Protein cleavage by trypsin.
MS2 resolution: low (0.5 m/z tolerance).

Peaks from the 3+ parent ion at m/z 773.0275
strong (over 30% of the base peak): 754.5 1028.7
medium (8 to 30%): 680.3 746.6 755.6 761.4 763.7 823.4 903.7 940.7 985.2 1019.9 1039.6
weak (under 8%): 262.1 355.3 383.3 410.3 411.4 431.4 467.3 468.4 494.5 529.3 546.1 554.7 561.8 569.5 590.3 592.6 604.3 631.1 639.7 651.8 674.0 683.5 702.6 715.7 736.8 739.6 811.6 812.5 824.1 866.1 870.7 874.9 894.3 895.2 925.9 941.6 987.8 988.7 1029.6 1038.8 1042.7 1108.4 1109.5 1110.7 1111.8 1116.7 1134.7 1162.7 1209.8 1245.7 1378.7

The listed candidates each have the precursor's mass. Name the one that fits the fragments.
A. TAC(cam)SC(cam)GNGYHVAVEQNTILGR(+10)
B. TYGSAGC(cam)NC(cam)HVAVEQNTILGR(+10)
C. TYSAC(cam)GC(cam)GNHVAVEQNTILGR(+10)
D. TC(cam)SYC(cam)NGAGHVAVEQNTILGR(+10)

Answer D: TC(cam)SYC(cam)NGAGHVAVEQNTILGR(+10).

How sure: almost certain
Annotation: y19^2+ (1028.7), y18^2+ (985.2), y17^2+ (903.7), y19-18^3+ or b13-18^2+ (680.3), y9 (1039.6), y8 (940.7), y19-18^2+ (1019.9), y16^2+ (823.4), y20^3+ (739.6), y10 (1110.7), y7 (811.6), y13^2+ (702.6), b19^2+ (1038.8), b11^2+ (604.3), y12^2+ (674.0), y8 13C (941.6), b10^2+ (554.7), y6 (683.5), y4 (468.4), b2 (262.1), y5 (569.5), y11 (1209.8), y3 (355.3), y7 13C (812.5), b10 (1108.4), b10 13C (1109.5), y10 13C (1111.8)